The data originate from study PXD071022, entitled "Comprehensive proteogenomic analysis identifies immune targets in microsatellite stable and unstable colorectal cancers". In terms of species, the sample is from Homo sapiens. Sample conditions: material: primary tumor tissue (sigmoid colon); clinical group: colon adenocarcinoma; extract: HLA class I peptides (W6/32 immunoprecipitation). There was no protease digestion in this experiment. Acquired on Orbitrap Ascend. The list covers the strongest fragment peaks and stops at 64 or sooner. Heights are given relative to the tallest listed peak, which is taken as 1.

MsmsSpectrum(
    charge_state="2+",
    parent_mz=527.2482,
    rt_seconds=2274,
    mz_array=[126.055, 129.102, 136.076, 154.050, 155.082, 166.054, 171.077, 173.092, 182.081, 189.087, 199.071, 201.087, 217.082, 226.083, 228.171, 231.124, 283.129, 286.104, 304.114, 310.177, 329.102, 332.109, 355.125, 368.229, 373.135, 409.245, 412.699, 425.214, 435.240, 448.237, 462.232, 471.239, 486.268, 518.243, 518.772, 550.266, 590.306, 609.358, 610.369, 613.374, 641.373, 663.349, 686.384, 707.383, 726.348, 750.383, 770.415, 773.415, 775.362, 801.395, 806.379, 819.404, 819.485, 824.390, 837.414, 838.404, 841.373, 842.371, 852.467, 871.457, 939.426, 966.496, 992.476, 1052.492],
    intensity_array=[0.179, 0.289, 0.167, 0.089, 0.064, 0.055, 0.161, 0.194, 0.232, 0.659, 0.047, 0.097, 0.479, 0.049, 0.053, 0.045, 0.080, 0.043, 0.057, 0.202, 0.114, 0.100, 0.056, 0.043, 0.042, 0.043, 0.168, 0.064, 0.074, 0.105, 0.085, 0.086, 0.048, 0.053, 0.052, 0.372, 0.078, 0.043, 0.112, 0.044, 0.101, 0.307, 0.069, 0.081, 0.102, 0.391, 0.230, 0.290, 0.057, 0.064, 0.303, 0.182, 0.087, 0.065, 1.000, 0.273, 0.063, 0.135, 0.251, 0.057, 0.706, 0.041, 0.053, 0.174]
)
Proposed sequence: SESSIDRLM(+15.99)
Probability: 0.99
Other contenders: -
Modified residues: oxidation on M9
Chemical formula: C41H72N12O18S
Intensity explained: 42%
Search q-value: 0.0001
Protein: Coatomer subunit gamma-1 (COPG1, Q9Y678)
Residues: 353-361
Taxon: Homo sapiens
Observed mass: 1052.482 Da
Order not fixed by the main ion series: S1-E2
Matched peaks:
166.05  y1
189.09  a2
199.07  b2-H2O
217.08  b2
286.10  b3-H2O
304.11  b3
373.14  b4-H2O
435.24  y3
486.27  y4-CH4SO
518.24  p-H2O^2+
550.27  y4
663.35  y5
686.38  y6-CH4SO
750.38  y6
773.42  y7-CH4SO
775.36  b7
819.40  y7-H2O
837.41  y7
Looks chimeric with: SEDLNKHVL, charge 2, m/z 527.78; its peaks: b3 332.11, y3 368.23, y5 610.37, b7 824.39